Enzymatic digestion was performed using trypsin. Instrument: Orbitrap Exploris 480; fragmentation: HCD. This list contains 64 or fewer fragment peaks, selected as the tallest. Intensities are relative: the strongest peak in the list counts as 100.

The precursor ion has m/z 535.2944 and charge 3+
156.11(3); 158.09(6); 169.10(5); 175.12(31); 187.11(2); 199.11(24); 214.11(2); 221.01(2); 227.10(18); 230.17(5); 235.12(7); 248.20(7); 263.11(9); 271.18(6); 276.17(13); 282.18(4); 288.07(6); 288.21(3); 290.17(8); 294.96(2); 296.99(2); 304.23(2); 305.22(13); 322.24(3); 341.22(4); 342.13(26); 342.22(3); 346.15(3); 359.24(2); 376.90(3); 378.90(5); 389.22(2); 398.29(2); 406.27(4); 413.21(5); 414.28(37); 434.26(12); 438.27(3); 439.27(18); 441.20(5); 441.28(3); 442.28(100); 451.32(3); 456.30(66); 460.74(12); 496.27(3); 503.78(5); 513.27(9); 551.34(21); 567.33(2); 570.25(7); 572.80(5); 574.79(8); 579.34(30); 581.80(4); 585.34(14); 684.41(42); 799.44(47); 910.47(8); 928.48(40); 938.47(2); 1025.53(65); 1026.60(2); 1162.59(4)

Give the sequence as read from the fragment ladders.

Neutral mass 1602.861 Da (precursor m/z 535.2944, 3+).

From a start of water plus a proton (19.018), the y ions read from the C-terminal end:
y1 175.12: +156.10 = R
y2 288.21: +113.09 = L/I
y3 359.24: +71.03 = A
y4 456.30: +97.06 = P
y5 585.34: +129.04 = E
y6 684.41: +99.07 = V
y7 799.44: +115.03 = D
y8 928.48: +129.04 = E
y9 1025.53: +97.05 = P
y10 1162.59: +137.06 = H
The whole peptide (MH+) lies 441.28 above the last y ion, matching H with the terminal +304.21

b ladder from the N-terminus, baseline proton = 1.007:
b1 442.28: +441.27 = H with the terminal +304.21
b2 579.34: +137.06 = H

[TMTpro]-HHPEDVEPALR, calculated mass 1602.844 Da, is the peptide that was matched. Telling L from I takes more than these masses.

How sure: 99%
Peaks accounted for: y1-NH3+ (158.09) | internal PA (169.10) | y1+ (175.12) | internal PE-CO (199.11) | internal PE (227.10) | internal HP (235.12) | y2-NH3+ (271.18) | internal PAL (282.18) | y2+ (288.21) | b2++ (290.17) | tag ion (305.22) | internal PED (342.13) | y3-NH3+ (342.22) | y3+ (359.24) | a1+ (414.28) | y4-NH3+ (439.27) | internal PEDV (441.20) | b1+ (442.28) | y4+ (456.30) | b5++ (460.74) | y9++ (513.27) | a2+ (551.34) | y5-H2O+ (567.33) | internal PEDVE (570.25) | y10-H2O++ (572.80) | b7++ (574.79) | b2+ (579.34) | y10++ (581.80) | y5+ (585.34) | y6+ (684.41) | y7+ (799.44) | y8-H2O+ (910.47) | y8+ (928.48) | y9+ (1025.53) | y10+ (1162.59)